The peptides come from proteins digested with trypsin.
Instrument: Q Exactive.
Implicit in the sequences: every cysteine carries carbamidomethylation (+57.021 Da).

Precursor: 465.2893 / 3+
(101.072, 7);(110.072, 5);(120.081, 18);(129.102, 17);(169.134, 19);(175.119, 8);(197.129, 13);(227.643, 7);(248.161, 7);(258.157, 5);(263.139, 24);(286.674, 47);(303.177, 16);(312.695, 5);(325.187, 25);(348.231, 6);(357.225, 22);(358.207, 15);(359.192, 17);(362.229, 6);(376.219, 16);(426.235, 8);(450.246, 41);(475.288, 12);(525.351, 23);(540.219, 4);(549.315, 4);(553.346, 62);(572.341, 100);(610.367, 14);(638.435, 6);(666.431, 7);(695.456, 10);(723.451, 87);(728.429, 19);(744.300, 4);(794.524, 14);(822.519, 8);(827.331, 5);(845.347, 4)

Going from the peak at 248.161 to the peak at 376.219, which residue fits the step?
The gap comes to 128.058. The residue that fits is glutamine (Q), residue mass 128.059.

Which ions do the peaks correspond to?
mz,ion
572.341,y5
723.451,b7
553.346,b5
286.674,y5^2+
325.187,internal PVQ
525.351,a5
357.225,b3
169.134,internal VP-CO
728.429,y7
359.192,y3-NH3
129.102,y1-H2O
376.219,y3
358.207,y3-H2O
794.524,a8
197.129,internal VP
475.288,y4
695.456,a7
426.235,internal PVQT
822.519,b8
666.431,b6
101.072,Q immonium
248.161,y2
227.643,b4^2+
638.435,a6
362.229,b7^2+
258.157,b2

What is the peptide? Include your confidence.
TRVPVIGVPVQTK
Probability: 99%

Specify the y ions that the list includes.
y2, y3, y4, y5 and y7.